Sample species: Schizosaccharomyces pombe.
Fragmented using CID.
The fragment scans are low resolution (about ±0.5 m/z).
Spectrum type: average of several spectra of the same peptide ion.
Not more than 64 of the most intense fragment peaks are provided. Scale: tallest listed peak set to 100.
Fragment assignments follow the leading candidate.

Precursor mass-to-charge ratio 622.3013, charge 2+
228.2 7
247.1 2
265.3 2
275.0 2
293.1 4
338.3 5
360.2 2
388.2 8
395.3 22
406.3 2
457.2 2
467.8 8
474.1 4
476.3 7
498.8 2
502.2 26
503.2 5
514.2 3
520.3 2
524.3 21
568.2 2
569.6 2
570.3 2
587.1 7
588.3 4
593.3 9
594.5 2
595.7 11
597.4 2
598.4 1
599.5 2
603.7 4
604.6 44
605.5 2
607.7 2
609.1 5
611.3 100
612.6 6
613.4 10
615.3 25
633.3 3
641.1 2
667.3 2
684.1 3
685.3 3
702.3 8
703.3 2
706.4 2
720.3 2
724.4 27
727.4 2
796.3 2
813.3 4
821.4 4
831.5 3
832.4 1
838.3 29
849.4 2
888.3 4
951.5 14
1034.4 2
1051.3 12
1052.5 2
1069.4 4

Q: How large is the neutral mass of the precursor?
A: The calculation (m/z − 1.00728) × 2 returns 1242.588 Da.

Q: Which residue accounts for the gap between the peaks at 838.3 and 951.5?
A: The residue matching the gap of 113.2 is leucine or isoleucine (L/I), residue mass 113.1.

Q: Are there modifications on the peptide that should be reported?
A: Negative.

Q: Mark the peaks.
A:
b_2	293.1
y_2	338.3
b_3-H2O	388.2
y_3	395.3
y_8^2	476.3
b_4-H2O	502.2
b_4	520.3
y_4	524.3
y_5-H2O	593.3
y_5	611.3
precursor-H2O^2	613.4
b_5-H2O	615.3
b_5	633.3
b_6-H2O	702.3
y_6-H2O	706.4
b_6	720.3
y_6	724.4
b_7-H2O	831.5
y_7	838.3
b_7	849.4
y_8	951.5
b_9	1069.4

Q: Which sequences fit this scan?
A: EYLNLSEGYR (very strong, 99%)

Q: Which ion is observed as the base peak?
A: At m/z 611.3 the ion is y_5, which denotes the last 5 residues (SEGYR), charge 1+.

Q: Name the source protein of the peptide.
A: Squalene synthase (erg9, P36596), residues 128 to 137.

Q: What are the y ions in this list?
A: y2, y3, y4, y5, y6, y7 and y8.